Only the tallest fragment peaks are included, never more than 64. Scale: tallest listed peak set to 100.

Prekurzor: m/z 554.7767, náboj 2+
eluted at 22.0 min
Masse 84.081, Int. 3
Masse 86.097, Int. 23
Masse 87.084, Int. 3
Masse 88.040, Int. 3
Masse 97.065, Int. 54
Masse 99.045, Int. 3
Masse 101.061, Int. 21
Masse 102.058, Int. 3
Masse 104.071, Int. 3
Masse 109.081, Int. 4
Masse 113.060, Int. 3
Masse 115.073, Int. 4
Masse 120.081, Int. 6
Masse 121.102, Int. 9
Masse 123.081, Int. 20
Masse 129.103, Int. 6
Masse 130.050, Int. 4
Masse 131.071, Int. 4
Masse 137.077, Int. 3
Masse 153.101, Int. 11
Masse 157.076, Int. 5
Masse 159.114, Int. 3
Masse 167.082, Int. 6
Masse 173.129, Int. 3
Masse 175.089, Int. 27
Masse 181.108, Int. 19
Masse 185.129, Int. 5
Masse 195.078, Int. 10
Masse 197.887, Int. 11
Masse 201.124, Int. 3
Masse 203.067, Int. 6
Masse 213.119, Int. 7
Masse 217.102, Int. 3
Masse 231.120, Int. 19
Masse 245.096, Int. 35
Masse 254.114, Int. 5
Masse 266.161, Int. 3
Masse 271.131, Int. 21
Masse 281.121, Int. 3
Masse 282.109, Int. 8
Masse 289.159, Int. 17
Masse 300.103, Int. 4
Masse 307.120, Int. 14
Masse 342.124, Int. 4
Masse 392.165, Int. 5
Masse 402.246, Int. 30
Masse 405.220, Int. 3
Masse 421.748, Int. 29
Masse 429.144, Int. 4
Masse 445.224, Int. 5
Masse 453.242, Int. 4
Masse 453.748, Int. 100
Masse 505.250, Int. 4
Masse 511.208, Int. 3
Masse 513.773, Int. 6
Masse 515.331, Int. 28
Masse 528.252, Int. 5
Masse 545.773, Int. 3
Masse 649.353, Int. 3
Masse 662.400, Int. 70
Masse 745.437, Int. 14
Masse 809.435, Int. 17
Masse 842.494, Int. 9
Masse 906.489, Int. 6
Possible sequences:
  DSPM(ox)FIINR, probability 99%
Precursor error: +0.5 ppm | Intensity explained: 54% | Bond coverage: 6 of 8 | Neutral mass: 1107.539 Da | Termini: one end was not made by the enzyme | Residues the ladder does not order: D1-S2, N8-R9
Annotation:
m/z 453.748: y7++
m/z 662.400: y5+
m/z 245.096: PM(ox) internal
m/z 402.246: y3+
m/z 421.748: y7-CH4SO++
m/z 515.331: y4+
m/z 86.097: L/I immonium
m/z 809.435: y6+
m/z 289.159: y2+
m/z 745.437: y6-CH4SO+
m/z 842.494: y7-CH4SO+
m/z 282.109: b3-H2O+
m/z 120.081: F immonium
m/z 203.067: b2+
m/z 906.489: y7+
m/z 392.165: PM(ox)F internal
m/z 505.250: PM(ox)FI internal
m/z 429.144: b4-H2O+
m/z 88.040: a1+
m/z 545.773: parent-H2O++
m/z 217.102: PM(ox)-CO internal
m/z 405.220: y6++

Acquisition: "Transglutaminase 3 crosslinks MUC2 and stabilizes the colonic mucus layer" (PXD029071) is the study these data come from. The sample originates from Mus musculus. Experimental condition: material: colonic mucus, MUC2 gel band; genotype: Tgm3 knockout. Enzyme: trypsin. The peptides were measured on Q Exactive HF.